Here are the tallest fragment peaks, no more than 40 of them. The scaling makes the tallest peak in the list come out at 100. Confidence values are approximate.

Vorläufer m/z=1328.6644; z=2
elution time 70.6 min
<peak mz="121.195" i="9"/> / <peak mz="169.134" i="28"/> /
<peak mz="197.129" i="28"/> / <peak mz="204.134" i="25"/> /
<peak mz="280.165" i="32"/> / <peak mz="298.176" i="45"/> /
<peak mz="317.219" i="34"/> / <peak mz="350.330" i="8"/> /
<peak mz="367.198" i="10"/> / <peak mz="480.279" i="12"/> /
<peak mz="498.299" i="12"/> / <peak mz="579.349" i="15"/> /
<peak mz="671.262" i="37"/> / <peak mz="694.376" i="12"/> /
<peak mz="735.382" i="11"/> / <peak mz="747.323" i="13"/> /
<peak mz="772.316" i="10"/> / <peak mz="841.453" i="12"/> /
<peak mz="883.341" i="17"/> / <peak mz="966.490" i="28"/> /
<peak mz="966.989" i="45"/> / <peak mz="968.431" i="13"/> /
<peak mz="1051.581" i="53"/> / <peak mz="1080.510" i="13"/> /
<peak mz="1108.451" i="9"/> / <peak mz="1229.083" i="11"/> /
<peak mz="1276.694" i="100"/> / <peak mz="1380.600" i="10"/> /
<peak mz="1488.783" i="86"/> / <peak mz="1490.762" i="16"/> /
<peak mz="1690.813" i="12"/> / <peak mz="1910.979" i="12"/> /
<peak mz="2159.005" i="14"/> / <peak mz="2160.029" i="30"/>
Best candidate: LSPVTPANDASDPDPQPLFDYVIGK (90%)
Modifications: none; Theoretical neutral mass: 2655.3068 Da; Precursor error: +2.8 ppm; Matched intensity: 67%; Cleavages seen: 11 of 24; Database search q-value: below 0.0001; Source protein: Oxidoreductase, FMN-binding (BruAb2_0331, Q579C2); Taxon: Brucella abortus
Assignments:
- 169.134: int PV-CO
- 197.129: int PV
- 204.134: y2
- 280.165: b3-H2O
- 298.176: b3
- 317.219: y3
- 480.279: b5-H2O
- 498.299: b5
- 579.349: y5
- 694.376: y6
- 841.453: y7
- 966.490: b10
- 1051.581: y9
- 1276.694: y11
- 1488.783: y13
- 1690.813: y15
- 2159.005: y20

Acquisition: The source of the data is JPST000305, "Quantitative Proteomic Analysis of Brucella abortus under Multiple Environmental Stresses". Taxon: Brucella abortus. Sample conditions: strain: 104-M; material: cells. Proteins were proteolysed with trypsin. Instrument of acquisition: Q Exactive.